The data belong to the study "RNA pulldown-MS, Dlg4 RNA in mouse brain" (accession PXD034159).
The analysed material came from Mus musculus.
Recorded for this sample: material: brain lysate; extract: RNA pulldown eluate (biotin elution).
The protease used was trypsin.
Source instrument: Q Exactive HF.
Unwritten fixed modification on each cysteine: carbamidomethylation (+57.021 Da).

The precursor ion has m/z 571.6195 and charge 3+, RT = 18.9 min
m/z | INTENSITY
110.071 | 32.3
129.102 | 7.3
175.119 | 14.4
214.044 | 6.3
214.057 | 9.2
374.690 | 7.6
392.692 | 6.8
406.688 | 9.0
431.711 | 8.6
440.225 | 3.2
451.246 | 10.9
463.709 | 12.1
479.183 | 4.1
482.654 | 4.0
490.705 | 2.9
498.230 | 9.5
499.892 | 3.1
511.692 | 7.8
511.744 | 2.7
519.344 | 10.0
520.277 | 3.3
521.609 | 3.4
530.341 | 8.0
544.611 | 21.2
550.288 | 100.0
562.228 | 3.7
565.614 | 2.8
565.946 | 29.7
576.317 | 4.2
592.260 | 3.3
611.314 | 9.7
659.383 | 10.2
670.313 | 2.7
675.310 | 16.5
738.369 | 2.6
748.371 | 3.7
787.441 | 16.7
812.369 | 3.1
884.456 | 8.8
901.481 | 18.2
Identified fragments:
- 175.119: y(1)+
- 530.341: y(4)+
- 659.383: y(5)+
- 787.441: y(6)+
- 901.481: y(7)+
- 451.246: y(7)++
- 576.317: y(9)++
- 562.228: b(4)+
- 675.310: b(5)+
- 812.369: b(6)+
- 406.688: b(6)++
- 463.709: b(7)++
- 592.260: b(9)++
- 884.456: y(7)-NH3+
- 498.230: b(4)-CH4SO+
- 611.314: b(5)-CH4SO+
- 748.371: b(6)-CH4SO+
- 550.288: precursor-CH4SO+++
- 565.614: precursor-H2O+++
- 565.946: precursor-NH3+++
- 110.071: Imm-H
Call: RM(+15.99)EELHNQEVQKR - very strong
Formula: C69H117N25O24S; Matched intensity: 74%; Bond coverage: 7 of 12; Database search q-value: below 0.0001; Protein match: Non-POU domain-containing octamer-binding protein (Nono, Q99K48); Position in protein: 327-339; Taxon: Mus musculus; Observed mass: 1711.837 Da; Order not fixed by the main ion series: R1-E4, V10-K12